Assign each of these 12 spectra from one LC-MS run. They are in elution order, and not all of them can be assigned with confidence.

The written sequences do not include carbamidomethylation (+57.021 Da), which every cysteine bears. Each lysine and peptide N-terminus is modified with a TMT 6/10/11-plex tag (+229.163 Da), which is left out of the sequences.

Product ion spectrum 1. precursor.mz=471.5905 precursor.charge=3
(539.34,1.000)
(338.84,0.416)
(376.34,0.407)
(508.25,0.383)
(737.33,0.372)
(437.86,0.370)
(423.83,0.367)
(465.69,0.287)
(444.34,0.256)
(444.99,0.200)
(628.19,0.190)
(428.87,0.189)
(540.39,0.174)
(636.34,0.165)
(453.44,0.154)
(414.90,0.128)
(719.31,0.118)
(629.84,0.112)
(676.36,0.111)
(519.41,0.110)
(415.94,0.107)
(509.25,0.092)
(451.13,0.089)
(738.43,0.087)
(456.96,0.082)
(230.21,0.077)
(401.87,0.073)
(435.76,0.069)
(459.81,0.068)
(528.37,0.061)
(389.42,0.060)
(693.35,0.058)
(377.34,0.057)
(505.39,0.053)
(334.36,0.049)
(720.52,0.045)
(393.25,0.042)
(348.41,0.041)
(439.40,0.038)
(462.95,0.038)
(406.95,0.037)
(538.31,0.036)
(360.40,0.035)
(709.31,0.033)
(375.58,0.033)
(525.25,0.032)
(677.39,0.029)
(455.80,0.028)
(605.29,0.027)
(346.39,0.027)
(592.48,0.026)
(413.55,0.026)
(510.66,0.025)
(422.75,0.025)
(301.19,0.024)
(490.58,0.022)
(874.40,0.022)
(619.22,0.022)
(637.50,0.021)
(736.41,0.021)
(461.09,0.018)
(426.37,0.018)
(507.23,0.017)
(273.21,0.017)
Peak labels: 376.34 (y1 +K) | 539.34 (y2 +Y) | 676.36 (y3 +H) | 338.84 (y3²⁺) | 389.42 (y4²⁺ +T) | 453.44 (y5²⁺ +Q) | 393.25 (b1 +Y) | 508.25 (b2 +D) | 636.34 (b3 +Q) | 737.33 (b4 +T) | 874.40 (b5 +H) | 437.86 (b5²⁺) | 519.41 (b6²⁺ +Y) | 444.34 (y5-H2O²⁺) | 719.31 (b4-H2O) | 428.87 (b5-H2O²⁺) | 465.69 (precursor-H2O³⁺) | 377.34 (y1 isotope) | 509.25 (b2 isotope) | 540.39 (y2 isotope) | 637.50 (b3 isotope) | 677.39 (y3 isotope) | 738.43 (b4 isotope)
Ranked matches: {"YDQTHYK": 0.99}
Error: -0.3 ppm
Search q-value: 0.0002

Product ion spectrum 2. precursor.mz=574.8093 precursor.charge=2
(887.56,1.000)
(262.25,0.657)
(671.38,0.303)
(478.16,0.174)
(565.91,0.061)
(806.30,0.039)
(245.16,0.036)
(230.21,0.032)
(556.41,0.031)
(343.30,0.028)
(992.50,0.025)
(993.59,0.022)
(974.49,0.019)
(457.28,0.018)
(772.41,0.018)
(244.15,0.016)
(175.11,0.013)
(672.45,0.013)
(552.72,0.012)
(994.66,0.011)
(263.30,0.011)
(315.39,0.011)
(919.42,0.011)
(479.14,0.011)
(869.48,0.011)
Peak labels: 175.11 (y1 +R) | 262.25 (y2 +S) | 478.16 (y4 +TD) | 806.30 (y7 +NVD) | 343.30 (b1 +I) | 457.28 (b2 +N) | 556.41 (b3 +V) | 671.38 (b4 +D) | 772.41 (b5 +T) | 887.56 (b6 +D) | 974.49 (b7 +S) | 245.16 (y2-NH3) | 869.48 (b6-H2O) | 565.91 (precursor-H2O²⁺) | 479.14 (y4 isotope) | 672.45 (b4 isotope)
Ranked matches: {"INVDTDSR": 0.99}
Error: +0.4 ppm
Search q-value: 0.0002

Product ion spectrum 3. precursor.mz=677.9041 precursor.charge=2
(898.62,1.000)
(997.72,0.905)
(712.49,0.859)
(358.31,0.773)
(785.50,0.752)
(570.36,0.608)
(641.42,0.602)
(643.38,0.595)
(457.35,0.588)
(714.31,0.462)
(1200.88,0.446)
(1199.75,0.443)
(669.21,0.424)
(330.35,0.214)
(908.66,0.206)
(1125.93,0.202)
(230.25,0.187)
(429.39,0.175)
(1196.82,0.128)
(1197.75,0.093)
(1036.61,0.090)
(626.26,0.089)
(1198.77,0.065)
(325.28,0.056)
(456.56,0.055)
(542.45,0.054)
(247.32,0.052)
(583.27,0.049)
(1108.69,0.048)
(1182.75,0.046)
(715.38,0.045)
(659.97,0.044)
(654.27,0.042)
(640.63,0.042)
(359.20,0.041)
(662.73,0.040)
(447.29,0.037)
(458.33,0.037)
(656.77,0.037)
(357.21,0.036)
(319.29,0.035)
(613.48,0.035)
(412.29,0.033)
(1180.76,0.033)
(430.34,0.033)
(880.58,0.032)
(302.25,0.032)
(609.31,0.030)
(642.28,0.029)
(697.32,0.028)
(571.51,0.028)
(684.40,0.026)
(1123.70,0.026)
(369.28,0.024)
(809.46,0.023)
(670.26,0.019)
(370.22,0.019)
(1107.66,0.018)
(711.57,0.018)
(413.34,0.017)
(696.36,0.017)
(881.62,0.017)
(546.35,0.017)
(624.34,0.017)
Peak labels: 319.29 (y3 +SGR) | 447.29 (y4 +Q) | 546.35 (y5 +V) | 643.38 (y6 +P) | 714.31 (y7 +A) | 785.50 (y8 +A) | 898.62 (y9 +L) | 997.72 (y10 +V) | 358.31 (b1 +Q) | 457.35 (b2 +V) | 570.36 (b3 +L) | 641.42 (b4 +A) | 712.49 (b5 +A) | 809.46 (b6 +P) | 908.66 (b7 +V) | 1036.61 (b8 +Q) | 1123.70 (b9 +S) | 1180.76 (b10 +G) | 302.25 (y3-NH3) | 697.32 (y7-NH3) | 624.34 (b4-NH3) | 330.35 (a1) | 429.39 (a2) | 542.45 (a3) | 613.48 (a4) | 669.21 (precursor-H2O²⁺) | 359.20 (b1 isotope) | 458.33 (b2 isotope) | 571.51 (b3 isotope) | 642.28 (b4 isotope) | 715.38 (y7 isotope)
Ranked matches: {"QVLAAPVQSGR": 0.99}
Error: +0.4 ppm
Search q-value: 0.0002

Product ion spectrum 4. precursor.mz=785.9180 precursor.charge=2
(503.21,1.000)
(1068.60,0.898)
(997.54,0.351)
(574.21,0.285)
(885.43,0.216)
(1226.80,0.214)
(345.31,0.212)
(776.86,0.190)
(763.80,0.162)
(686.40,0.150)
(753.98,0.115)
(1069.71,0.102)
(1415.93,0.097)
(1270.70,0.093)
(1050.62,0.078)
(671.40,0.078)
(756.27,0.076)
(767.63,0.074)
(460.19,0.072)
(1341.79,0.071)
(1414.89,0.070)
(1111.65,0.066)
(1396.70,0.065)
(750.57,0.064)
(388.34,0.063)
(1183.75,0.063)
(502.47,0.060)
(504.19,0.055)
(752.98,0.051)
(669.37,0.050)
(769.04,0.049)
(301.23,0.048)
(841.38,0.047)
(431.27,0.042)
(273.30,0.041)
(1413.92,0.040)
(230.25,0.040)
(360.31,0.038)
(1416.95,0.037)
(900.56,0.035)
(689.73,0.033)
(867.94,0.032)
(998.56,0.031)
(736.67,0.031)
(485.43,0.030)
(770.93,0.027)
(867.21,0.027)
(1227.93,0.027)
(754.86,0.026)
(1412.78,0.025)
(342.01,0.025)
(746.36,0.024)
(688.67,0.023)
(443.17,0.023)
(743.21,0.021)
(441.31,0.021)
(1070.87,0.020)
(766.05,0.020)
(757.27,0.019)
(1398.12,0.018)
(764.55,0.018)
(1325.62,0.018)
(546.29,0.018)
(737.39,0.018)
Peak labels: 345.31 (y3 +VAR) | 460.19 (y4 +D) | 686.40 (y6 +PE) | 900.56 (y8 +IT) | 997.54 (y9 +P) | 1068.60 (y10 +A) | 1183.75 (y11 +D) | 1270.70 (y12 +S) | 301.23 (b1 +A) | 388.34 (b2 +S) | 503.21 (b3 +D) | 574.21 (b4 +A) | 671.40 (b5 +P) | 885.43 (b7 +IT) | 1111.65 (b9 +PE) | 1226.80 (b10 +D) | 1325.62 (b11 +V) | 1396.70 (b12 +A) | 443.17 (y4-NH3) | 669.37 (y6-NH3) | 1050.62 (y10-H2O) | 485.43 (b3-H2O) | 273.30 (a1) | 360.31 (a2) | 776.86 (precursor-H2O²⁺) | 504.19 (b3 isotope) | 998.56 (y9 isotope) | 1069.71 (y10 isotope) | 1227.93 (b10 isotope)
Ranked matches: {"ASDAPITPEDVAR": 0.99}
Error: +0.8 ppm
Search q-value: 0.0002

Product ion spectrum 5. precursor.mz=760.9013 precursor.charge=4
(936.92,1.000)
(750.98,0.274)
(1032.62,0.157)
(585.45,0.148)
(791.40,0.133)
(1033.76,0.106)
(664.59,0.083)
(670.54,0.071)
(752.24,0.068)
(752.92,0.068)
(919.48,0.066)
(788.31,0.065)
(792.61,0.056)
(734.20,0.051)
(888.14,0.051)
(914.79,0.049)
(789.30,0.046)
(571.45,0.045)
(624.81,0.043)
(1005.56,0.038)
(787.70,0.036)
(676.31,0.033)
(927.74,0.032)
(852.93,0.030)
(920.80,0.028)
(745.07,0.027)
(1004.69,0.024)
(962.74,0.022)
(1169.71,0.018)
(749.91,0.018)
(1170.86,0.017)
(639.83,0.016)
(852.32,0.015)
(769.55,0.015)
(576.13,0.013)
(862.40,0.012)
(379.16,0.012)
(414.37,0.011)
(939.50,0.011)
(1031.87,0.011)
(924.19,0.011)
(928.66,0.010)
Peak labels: 888.14 (y17²⁺) | 936.92 (y18²⁺ +P) | 670.54 (y19³⁺ +H) | 750.98 (y22³⁺ +AGL) | 676.31 (b4) | 791.40 (b5 +D) | 919.48 (b7 +AG) | 1032.62 (b8 +L) | 585.45 (b9²⁺ +H) | 664.59 (y19-H2O³⁺) | 1033.76 (b8 isotope)
Ranked matches: {"AIFDDAGLHPAEAPQPTPQRPTGATPR": 0.99}
Error: +1.0 ppm
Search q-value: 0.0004

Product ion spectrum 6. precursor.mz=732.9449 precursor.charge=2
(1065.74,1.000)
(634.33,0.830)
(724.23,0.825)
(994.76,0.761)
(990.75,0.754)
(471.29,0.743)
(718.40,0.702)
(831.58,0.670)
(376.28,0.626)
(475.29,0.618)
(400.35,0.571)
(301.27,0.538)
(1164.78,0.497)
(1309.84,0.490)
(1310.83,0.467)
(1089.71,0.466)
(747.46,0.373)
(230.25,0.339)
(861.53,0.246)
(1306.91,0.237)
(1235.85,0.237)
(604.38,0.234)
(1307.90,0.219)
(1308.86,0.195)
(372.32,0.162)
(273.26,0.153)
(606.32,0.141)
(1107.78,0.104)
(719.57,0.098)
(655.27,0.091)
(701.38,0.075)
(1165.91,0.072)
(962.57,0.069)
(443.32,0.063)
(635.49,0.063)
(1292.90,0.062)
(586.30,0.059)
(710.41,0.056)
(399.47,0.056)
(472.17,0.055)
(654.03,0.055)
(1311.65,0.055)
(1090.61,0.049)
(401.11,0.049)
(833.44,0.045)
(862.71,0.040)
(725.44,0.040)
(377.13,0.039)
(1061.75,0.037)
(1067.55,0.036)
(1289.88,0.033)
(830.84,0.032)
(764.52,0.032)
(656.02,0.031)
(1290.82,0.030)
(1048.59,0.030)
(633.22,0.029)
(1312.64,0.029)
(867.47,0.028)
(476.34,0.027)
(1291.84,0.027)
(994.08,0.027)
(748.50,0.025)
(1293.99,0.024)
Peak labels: 376.28 (y1 +K) | 475.29 (y2 +V) | 604.38 (y3 +E) | 718.40 (y4 +N) | 831.58 (y5 +L) | 994.76 (y6 +Y) | 1065.74 (y7 +A) | 1164.78 (y8 +V) | 301.27 (b1 +A) | 400.35 (b2 +V) | 471.29 (b3 +A) | 634.33 (b4 +Y) | 747.46 (b5 +L) | 861.53 (b6 +N) | 990.75 (b7 +E) | 1089.71 (b8 +V) | 586.30 (y3-H2O) | 701.38 (y4-NH3) | 1048.59 (y7-NH3) | 273.26 (a1) | 372.32 (a2) | 443.32 (a3) | 606.32 (a4) | 962.57 (a7) | 1061.75 (a8) | 724.23 (precursor-H2O²⁺) | 377.13 (y1 isotope) | 472.17 (b3 isotope) | 476.34 (y2 isotope) | 635.49 (b4 isotope) | 719.57 (y4 isotope) | 748.50 (b5 isotope) | 862.71 (b6 isotope) | 1090.61 (b8 isotope) | 1165.91 (y8 isotope)
Ranked matches: {"AVAYLNEVK": 0.99}
Error: -0.1 ppm
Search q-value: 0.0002

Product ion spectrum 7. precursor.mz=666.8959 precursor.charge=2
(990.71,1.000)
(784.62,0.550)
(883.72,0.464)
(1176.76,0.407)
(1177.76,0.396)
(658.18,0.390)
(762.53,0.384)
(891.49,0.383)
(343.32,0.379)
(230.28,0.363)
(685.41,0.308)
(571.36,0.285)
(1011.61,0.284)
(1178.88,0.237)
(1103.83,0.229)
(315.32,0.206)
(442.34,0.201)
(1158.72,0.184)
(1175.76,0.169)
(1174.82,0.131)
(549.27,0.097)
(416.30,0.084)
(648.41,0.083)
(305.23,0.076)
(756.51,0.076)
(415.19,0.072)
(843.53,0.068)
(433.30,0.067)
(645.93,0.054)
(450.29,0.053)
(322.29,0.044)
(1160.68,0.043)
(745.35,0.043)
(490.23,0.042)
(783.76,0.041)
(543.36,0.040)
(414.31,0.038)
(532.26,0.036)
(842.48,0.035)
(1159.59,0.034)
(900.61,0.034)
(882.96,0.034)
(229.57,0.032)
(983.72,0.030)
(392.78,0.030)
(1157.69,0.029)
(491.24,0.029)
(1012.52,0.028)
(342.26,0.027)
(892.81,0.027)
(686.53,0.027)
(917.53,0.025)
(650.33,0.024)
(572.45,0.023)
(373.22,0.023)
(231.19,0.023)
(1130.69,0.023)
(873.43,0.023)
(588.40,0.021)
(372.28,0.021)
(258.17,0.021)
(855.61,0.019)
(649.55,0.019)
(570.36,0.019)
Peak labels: 322.29 (y2 +FR) | 450.29 (y3 +Q) | 549.27 (y4 +V) | 648.41 (y5 +V) | 762.53 (y6 +N) | 891.49 (y7 +E) | 990.71 (y8 +V) | 343.32 (b1 +I) | 442.34 (b2 +V) | 571.36 (b3 +E) | 685.41 (b4 +N) | 784.62 (b5 +V) | 883.72 (b6 +V) | 1011.61 (b7 +Q) | 1158.72 (b8 +F) | 305.23 (y2-NH3) | 433.30 (y3-NH3) | 532.26 (y4-NH3) | 745.35 (y6-NH3) | 873.43 (y7-H2O) | 315.32 (a1) | 414.31 (a2) | 543.36 (a3) | 756.51 (a5) | 855.61 (a6) | 983.72 (a7) | 1130.69 (a8) | 658.18 (precursor-H2O²⁺) | 572.45 (b3 isotope) | 649.55 (y5 isotope) | 686.53 (b4 isotope) | 1012.52 (b7 isotope) | 1159.59 (b8 isotope)
Ranked matches: {"IVENVVQFR": 0.99}
Error: +0.6 ppm
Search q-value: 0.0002

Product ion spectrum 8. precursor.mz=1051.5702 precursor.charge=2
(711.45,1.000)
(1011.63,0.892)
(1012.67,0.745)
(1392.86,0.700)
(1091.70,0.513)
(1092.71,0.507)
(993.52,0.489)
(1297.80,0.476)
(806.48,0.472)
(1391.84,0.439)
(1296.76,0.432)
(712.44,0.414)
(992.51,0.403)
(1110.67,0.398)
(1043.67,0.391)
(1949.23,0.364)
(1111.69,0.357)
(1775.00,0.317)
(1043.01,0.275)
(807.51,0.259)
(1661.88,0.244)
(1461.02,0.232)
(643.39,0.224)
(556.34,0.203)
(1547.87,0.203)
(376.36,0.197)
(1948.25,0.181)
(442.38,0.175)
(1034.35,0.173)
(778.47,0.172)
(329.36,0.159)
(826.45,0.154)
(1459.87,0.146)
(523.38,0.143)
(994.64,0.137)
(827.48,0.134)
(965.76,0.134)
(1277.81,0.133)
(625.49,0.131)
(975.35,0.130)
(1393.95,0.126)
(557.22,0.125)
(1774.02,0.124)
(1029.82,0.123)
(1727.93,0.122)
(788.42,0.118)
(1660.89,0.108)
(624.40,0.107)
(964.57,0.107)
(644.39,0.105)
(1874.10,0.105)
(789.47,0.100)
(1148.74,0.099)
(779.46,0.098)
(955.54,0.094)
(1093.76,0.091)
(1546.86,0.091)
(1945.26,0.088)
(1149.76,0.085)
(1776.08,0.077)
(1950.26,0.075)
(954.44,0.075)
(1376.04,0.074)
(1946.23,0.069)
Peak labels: 376.36 (y1 +K) | 523.38 (y2 +F) | 624.40 (y3 +T) | 711.45 (y4 +S) | 826.45 (y5 +D) | 954.44 (y6 +Q) | 1011.63 (y7 +G) | 1110.67 (y8 +V) | 1296.76 (y9 +W) | 1459.87 (y10 +Y) | 1546.86 (y11 +S) | 1660.89 (y12 +N) | 1774.02 (y13 +L) | 329.36 (b1 +V) | 442.38 (b2 +L) | 556.34 (b3 +N) | 643.39 (b4 +S) | 806.48 (b5 +Y) | 992.51 (b6 +W) | 1091.70 (b7 +V) | 1148.74 (b8 +G) | 1391.84 (b10 +QD) | 625.49 (b4-H2O) | 788.42 (b5-H2O) | 778.47 (a5) | 964.57 (a6) | 644.39 (b4 isotope) | 712.44 (y4 isotope) | 807.51 (b5 isotope) | 1149.76 (b8 isotope)
Ranked matches: {"VLNSYWVGQDSTFK": 0.99}
Error: +0.4 ppm
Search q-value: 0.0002

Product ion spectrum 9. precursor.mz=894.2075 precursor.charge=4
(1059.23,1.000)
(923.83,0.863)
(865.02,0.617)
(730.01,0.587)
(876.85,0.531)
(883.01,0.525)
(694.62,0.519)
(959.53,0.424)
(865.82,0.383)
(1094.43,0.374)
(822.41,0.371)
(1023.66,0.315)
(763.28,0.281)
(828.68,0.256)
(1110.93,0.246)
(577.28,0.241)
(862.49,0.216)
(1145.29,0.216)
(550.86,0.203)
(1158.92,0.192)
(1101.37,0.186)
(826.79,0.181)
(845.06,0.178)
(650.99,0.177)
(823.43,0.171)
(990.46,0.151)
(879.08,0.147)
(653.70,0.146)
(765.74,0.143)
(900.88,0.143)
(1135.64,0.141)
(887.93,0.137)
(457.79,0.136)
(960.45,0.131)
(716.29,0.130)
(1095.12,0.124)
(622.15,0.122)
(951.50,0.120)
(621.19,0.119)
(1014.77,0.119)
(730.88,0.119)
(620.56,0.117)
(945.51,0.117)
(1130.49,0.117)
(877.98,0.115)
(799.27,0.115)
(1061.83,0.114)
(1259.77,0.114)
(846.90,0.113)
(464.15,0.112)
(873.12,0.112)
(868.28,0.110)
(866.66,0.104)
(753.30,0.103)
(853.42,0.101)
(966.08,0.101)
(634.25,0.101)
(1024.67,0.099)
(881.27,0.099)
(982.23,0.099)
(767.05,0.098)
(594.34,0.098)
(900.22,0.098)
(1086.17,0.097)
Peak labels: 650.99 (y10²⁺) | 822.41 (y14²⁺) | 887.93 (y15²⁺ +M) | 923.83 (y16²⁺ +A) | 1158.92 (y21²⁺) | 753.30 (b5) | 865.02 (b15²⁺) | 966.08 (b17²⁺ +AM) | 694.62 (y11²⁺ or b11²⁺) | 1094.43 (y20²⁺ or b20²⁺)
Ranked matches: {"GFGYVEFASAEAAQAAMNAASGSEIDGRPIK": 0.90}
Error: +0.9 ppm
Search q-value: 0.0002

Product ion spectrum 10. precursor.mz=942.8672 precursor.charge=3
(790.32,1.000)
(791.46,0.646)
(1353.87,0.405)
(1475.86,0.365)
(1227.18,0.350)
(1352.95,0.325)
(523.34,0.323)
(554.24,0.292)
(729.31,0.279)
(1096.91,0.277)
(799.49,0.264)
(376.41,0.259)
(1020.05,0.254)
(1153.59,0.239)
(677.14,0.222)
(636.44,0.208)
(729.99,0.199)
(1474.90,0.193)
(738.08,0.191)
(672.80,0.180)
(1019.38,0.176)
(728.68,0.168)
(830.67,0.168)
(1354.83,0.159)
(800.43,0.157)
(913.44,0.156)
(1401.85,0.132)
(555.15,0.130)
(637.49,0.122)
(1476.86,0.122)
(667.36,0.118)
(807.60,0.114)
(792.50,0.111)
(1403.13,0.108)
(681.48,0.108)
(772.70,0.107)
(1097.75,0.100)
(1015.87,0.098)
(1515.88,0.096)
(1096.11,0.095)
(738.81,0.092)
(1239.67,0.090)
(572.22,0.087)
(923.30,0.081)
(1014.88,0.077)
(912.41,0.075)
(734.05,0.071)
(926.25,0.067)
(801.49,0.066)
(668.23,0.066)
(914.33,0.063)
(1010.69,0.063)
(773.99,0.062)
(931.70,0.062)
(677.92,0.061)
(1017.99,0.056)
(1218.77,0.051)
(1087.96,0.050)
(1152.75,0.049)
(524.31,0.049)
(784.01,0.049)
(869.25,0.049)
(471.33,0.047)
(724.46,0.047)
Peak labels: 376.41 (y1 +K) | 523.34 (y2 +F) | 636.44 (y3 +L) | 799.49 (y4 +Y) | 912.41 (y5 +I) | 1352.95 (y10) | 677.14 (y10²⁺) | 784.01 (y12²⁺ +TL) | 1019.38 (y16²⁺) | 790.32 (b5) | 681.48 (b10²⁺) | 1474.90 (b11 +L) | 738.08 (b11²⁺) | 1014.88 (b17²⁺) | 1096.11 (b18²⁺ +Y) | 1152.75 (b19²⁺ +L) | 724.46 (y11-H2O²⁺) | 572.22 (b3-H2O) | 524.31 (y2 isotope) | 791.46 (b5 isotope) | 800.43 (y4 isotope)
Ranked matches: {"VFNSIPPFETLPANSAIYLFK": 0.90}
Error: +0.9 ppm
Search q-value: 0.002

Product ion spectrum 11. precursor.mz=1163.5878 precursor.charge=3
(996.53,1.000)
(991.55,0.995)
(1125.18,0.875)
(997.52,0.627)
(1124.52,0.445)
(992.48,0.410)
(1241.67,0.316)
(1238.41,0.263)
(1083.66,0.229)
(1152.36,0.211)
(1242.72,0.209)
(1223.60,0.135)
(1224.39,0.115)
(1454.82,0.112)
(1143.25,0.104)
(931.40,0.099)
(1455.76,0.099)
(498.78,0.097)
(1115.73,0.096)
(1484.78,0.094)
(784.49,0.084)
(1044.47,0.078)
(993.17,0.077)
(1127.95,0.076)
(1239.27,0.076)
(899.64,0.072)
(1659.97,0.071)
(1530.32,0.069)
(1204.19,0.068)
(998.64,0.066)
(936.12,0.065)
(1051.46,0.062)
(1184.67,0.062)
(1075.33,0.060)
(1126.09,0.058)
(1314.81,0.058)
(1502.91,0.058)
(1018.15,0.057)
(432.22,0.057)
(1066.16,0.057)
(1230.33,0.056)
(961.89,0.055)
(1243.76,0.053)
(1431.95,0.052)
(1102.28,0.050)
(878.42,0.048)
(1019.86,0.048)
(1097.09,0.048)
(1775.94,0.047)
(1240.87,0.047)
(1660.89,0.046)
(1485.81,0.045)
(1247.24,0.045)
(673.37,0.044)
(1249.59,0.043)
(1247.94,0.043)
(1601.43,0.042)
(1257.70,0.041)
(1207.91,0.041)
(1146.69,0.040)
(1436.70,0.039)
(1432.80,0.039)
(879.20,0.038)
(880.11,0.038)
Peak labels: 432.22 (y3 +CPR) | 673.37 (y5 +QL) | 899.64 (y7 +PE) | 996.53 (y8 +P) | 498.78 (y8²⁺) | 1083.66 (y9 +S) | 1184.67 (y10 +T) | 1241.67 (y11 +G) | 1454.82 (y13 +NV) | 1249.59 (y22²⁺) | 1530.32 (y27²⁺) | 878.42 (b6) | 991.55 (b7 +I) | 1431.95 (b11) | 1659.97 (b13 +DL) | 1018.15 (b16²⁺ +DFI) | 1075.33 (b17²⁺ +N) | 1124.52 (b18²⁺ +V) | 1247.24 (b21²⁺ +GTS) | 1223.60 (y11-H2O) | 1436.70 (y13-H2O) | 1066.16 (b17-H2O²⁺) | 1115.73 (b18-H2O²⁺) | 1238.41 (b21-H2O²⁺) | 784.49 (y14²⁺ or y6-H2O) | 992.48 (b7 isotope) | 997.52 (y8 isotope) | 1242.72 (y11 isotope) | 1432.80 (b11 isotope) | 1455.76 (y13 isotope) | 1660.89 (b13 isotope)
Ranked matches: {"VTDDFAIPETLDLDFINVGTSPPEQLCPR": 0.99}
Error: +0.9 ppm
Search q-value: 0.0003

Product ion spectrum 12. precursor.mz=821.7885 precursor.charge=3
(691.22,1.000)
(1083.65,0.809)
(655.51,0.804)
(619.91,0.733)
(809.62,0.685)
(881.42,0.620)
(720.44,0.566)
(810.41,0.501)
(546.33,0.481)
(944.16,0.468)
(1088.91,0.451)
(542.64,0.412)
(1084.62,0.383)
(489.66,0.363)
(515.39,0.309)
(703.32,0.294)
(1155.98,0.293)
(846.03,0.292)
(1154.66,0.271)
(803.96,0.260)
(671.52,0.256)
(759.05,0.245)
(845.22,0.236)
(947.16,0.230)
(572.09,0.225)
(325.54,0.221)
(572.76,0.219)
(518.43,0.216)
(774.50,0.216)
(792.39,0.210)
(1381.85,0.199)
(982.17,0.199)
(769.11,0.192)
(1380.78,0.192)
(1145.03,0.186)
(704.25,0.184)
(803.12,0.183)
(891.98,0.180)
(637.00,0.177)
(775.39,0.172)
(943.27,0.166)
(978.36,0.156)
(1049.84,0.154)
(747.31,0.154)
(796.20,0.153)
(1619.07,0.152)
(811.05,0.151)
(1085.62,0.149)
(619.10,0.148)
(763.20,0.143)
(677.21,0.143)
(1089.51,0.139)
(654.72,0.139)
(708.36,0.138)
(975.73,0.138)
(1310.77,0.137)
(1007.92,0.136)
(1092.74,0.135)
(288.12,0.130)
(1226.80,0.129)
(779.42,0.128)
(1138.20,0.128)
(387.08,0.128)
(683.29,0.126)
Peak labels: 288.12 (y2 +IR) | 387.08 (y3 +V) | 515.39 (y4 +Q) | 572.09 (y5 +G) | 703.32 (y6 +M) | 774.50 (y7 +A) | 1083.65 (y10 +PLV) | 542.64 (y10²⁺) | 1154.66 (y11 +A) | 779.42 (y15²⁺) | 943.27 (y19²⁺) | 978.36 (b8) | 546.33 (b9²⁺ +L) | 619.91 (b10²⁺ +F) | 655.51 (b11²⁺ +A) | 1380.78 (b12 +A) | 691.22 (b12²⁺) | 796.20 (b14²⁺ +PL) | 881.42 (b16²⁺ +VA) | 1088.91 (b20²⁺) | 1145.03 (b21²⁺ +I) | 1084.62 (y10 isotope) | 1381.85 (b12 isotope)
Ranked matches: {"M(ox)AMAGSIALFAAPLVAMGQVIR": 0.55, "MAM(ox)AGSIALFAAPLVAMGQVIR": 0.35}
Too few site-determining ions to place the modification firmly.

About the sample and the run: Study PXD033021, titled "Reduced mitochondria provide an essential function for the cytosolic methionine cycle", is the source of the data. Organism: Paratrimastix pyriformis. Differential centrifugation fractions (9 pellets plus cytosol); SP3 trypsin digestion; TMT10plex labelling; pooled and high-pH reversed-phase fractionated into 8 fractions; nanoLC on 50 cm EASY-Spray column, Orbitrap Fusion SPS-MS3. Sample details: material: cells; tmt channels: differential centrifugation subcellular fractions (LOPIT). The enzyme used for digestion was trypsin. Instrument: Orbitrap Fusion, CID. MS2 resolution: low (0.5 m/z tolerance).